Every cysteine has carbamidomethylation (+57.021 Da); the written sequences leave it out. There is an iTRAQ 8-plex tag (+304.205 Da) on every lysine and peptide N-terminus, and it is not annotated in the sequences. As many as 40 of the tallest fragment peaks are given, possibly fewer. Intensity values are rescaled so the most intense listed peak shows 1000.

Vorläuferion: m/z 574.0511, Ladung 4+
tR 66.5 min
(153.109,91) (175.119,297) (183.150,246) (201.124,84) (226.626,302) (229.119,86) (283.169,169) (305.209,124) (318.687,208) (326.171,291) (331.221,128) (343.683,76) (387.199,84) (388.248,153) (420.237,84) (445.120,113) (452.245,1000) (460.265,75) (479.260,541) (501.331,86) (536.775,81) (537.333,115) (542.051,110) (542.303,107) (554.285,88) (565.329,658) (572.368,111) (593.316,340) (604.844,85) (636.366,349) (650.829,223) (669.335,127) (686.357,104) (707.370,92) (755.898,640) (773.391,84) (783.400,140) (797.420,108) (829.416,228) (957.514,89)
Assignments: y1 (175.119) | y2 (331.221) | y3 (460.265) | y5 (686.357) | y5²⁺ (343.683) | y6 (773.391) | y6²⁺ (387.199) | y8 (957.514) | y8²⁺ (479.260) | y9²⁺ (536.775) | y10²⁺ (593.316) | y11²⁺ (650.829) | y12²⁺ (707.370) | y13²⁺ (755.898) | y14²⁺ (829.416) | b1 (452.245) | b2 (565.329) | b3 (636.366) | b4 (783.400) | y5-NH3 (669.335) | y14-CH4SO²⁺ (797.420) | b2-CH4SO (501.331) | b3-CH4SO (572.368) | a2 (537.333) | int. LS (201.124) | int. LD (229.119) | int. PLD (326.171) | int. PLDLD (554.285) | tag ion (305.209)
Potential peptides:
1) M(+15.99)LAM(+15.99)PLDLDALSPEERR - 0.99
Elemental formula: C90[13C]7H165N26[15N]O32S2 | Monoisotopic mass: 2292.1761 Da | Mass error: -0.3 ppm | Matched intensity: 79% | Bond coverage: 14 of 16 | Residues the ladder does not order: A10-L11, P13-E14

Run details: Sample origin: Rattus rattus. Sample details: material: INS-1E insulinoma cells; strain: INS-1E. Digestion: trypsin. Spectra were recorded on LTQ Orbitrap Velos using HCD fragmentation.